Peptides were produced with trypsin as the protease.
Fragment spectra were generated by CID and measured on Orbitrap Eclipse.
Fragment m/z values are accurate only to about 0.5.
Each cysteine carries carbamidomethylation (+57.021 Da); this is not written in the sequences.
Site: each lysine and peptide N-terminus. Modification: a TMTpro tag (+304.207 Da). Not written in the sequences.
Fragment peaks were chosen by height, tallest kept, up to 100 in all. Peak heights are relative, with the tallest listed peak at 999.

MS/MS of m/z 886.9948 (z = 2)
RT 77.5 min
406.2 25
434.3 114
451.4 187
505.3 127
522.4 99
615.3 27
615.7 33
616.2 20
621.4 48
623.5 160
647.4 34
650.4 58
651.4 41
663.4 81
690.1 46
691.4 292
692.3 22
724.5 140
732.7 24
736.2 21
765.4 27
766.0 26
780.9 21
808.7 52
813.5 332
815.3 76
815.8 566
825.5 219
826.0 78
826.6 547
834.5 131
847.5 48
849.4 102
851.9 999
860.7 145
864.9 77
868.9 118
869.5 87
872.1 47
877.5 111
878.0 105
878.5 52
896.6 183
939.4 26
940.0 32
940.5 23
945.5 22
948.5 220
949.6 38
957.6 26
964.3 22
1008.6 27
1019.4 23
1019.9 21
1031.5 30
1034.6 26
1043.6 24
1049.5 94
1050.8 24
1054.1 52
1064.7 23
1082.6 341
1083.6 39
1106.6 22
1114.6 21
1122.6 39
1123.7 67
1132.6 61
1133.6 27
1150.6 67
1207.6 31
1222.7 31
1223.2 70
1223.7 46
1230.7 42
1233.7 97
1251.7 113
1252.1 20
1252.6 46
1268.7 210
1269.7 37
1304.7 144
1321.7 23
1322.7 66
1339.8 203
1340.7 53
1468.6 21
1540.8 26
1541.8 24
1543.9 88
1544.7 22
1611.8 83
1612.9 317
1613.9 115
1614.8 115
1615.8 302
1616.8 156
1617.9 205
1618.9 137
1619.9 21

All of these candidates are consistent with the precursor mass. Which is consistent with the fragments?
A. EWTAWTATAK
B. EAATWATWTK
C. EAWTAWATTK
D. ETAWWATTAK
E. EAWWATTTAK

Answer: E, EAWWATTTAK. Matched ions (b and y): 8 for A, 6 for B, 10 for C, 10 for D and 18 for E.

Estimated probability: 99%
Peak assignments:
406.2 a_1
434.3 b_1
451.4 y_1
505.3 b_2
522.4 y_2
623.5 y_3
663.4 a_3
691.4 b_3
692.3 b_3 M+1
724.5 y_4
825.5 y_5
849.4 a_4
877.5 b_4
878.0 precursor-H2O^2+
896.6 y_6
948.5 b_5
949.6 b_5 M+1
1031.5 b_6-H2O
1049.5 b_6
1064.7 y_7-H2O
1082.6 y_7
1083.6 y_7 M+1
1122.6 a_7
1132.6 b_7-H2O
1133.6 b_7-H2O M+1
1150.6 b_7
1223.7 a_8
1233.7 b_8-H2O
1251.7 b_8
1268.7 y_8
1269.7 y_8 M+1
1304.7 b_9-H2O
1321.7 y_9-H2O
1339.8 y_9
1340.7 y_9 M+1